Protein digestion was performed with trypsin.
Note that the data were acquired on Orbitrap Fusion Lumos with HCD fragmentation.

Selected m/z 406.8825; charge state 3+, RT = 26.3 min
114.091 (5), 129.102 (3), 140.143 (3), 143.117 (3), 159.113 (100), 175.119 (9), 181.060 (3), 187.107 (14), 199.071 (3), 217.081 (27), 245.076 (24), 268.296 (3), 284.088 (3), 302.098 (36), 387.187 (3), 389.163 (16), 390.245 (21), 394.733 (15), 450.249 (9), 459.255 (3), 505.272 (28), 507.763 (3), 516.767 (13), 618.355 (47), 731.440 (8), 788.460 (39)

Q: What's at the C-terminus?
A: R, that is, arginine.

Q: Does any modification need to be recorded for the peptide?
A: Nope.

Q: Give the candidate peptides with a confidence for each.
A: SVDEGLLDSKR - 0.99

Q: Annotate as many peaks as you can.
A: 175.119 (y(1)), 390.245 (y(3)), 505.272 (y(4)), 618.355 (y(5)), 731.440 (y(6)), 788.460 (y(7)), 394.733 (y(7)++), 459.255 (y(8)++), 516.767 (y(9)++), 187.107 (b(2)), 450.249 (y(8)-H2O++), 507.763 (y(9)-H2O++), 159.113 (a(2)), 217.081 (internal DE-CO), 245.076 (internal DE), 284.088 (internal DEG-H2O), 302.098 (internal DEG)

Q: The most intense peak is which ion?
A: It is a(2) at m/z 159.113: the first 2 residues (SV), charge 1+, minus CO.

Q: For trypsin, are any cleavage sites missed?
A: After K10; 1 in total.

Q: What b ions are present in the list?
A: b2.

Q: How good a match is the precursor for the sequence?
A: Referenced to the computed m/z of 406.8823, the error is +0.4 ppm.